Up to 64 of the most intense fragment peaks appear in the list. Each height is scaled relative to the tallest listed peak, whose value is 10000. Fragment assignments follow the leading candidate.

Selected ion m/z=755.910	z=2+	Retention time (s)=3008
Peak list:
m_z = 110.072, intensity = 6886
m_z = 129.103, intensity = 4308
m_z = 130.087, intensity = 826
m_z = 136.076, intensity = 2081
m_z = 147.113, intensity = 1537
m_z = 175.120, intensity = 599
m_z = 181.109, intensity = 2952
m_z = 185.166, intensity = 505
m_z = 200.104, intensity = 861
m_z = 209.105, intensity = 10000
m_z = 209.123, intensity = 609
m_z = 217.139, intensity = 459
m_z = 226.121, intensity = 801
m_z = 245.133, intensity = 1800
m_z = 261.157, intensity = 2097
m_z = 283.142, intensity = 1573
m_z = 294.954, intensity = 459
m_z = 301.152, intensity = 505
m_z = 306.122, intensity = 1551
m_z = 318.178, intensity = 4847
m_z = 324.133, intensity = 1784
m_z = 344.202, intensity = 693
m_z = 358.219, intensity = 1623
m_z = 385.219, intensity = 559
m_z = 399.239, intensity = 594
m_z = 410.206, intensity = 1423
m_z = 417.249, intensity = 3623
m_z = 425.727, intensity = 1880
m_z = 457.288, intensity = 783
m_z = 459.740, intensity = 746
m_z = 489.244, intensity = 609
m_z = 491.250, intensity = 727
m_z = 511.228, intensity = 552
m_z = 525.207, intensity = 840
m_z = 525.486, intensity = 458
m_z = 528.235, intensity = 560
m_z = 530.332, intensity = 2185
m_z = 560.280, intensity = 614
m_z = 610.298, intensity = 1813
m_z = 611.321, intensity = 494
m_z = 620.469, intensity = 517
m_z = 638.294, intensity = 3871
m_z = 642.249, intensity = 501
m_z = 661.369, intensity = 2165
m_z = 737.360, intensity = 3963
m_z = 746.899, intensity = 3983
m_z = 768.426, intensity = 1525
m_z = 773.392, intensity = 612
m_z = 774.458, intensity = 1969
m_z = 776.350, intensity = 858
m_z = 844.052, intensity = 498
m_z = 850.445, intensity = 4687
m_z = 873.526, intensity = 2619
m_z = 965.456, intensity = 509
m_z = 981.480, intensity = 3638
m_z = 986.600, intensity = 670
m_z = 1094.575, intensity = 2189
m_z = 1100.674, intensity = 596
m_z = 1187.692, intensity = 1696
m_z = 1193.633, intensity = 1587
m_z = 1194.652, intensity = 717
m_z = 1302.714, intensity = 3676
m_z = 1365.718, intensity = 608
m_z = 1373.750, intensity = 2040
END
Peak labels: b2 (209.11), immonium H (110.07), y3 (318.18), b8 (850.45), y1-H2O (129.10), precursor-H2O++ (746.90), b7 (737.36), b6 (638.29), y12 (1302.71), b9 (981.48), y4 (417.25), a2 (181.11), y8 (873.53), b10 (1094.58), y5 (530.33), y6 (661.37), y2 (261.16), y13 (1373.75), y7 (774.46), b8++ (425.73), a6 (610.30), int. IM (245.13), b3 (324.13), y11 (1187.69), int. IML (358.22), b11 (1193.63), b3-H2O (306.12), y1 (147.11), b5 (525.21), y1-NH3 (130.09), int. IVIM (457.29), b9++ (491.25), int. VIM (344.20), y9 (986.60), y4-H2O (399.24), y3-NH3 (301.15), int. IM-CO (217.14)
Match: HADSNIVIMLVGNK
How sure: 0.99
Alternatives: none found
Modified residues: none
Chemical formula: C65H111N19O20S
Calculated monoisotopic mass: 1509.7973 Da
Precursor neutral mass: 1509.805 Da

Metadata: Source organism: Homo sapiens. Fragmentation by HCD.